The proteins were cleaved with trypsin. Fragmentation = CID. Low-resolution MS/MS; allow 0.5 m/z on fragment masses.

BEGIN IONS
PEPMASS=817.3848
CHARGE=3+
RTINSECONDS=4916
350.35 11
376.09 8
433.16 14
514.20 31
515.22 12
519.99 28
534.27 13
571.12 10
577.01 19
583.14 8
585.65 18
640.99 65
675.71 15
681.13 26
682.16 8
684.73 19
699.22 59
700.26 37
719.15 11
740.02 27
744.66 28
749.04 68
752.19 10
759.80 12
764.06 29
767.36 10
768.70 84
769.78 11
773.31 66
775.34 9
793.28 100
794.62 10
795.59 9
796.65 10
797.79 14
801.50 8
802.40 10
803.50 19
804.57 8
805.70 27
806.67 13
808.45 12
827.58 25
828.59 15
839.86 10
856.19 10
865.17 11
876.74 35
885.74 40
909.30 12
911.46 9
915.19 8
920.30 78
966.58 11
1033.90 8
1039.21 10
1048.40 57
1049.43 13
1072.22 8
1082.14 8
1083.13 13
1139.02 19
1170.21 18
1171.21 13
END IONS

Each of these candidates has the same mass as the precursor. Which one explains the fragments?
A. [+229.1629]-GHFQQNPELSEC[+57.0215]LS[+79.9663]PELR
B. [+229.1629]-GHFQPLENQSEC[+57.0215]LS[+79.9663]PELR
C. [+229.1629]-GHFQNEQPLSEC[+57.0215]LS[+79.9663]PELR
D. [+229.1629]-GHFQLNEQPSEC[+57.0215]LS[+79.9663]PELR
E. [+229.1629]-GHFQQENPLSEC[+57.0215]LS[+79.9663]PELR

Result: B, [+229.1629]-GHFQPLENQSEC[+57.0215]LS[+79.9663]PELR. b and y ions matched in the spectrum: 19 for A, 22 for B, 17 for C, 17 for D and 18 for E.

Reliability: very strong
Peaks accounted for:
350.35  b(4) 2+
514.20  y(4)
515.22  y(4) isotope
571.12  b(3)
583.14  y(5)-H3PO4
585.65  y(9) 2+
640.99  b(9) 2+
681.13  y(5)
699.22  b(4)
749.04  b(11) 2+
856.19  y(7)-H3PO4
876.74  y(14) 2+
885.74  b(13) 2+
909.30  b(6)
920.30  b(14)-H3PO4 2+
1033.90  y(17)-H3PO4 2+
1170.21  y(9)
1171.21  y(9) isotope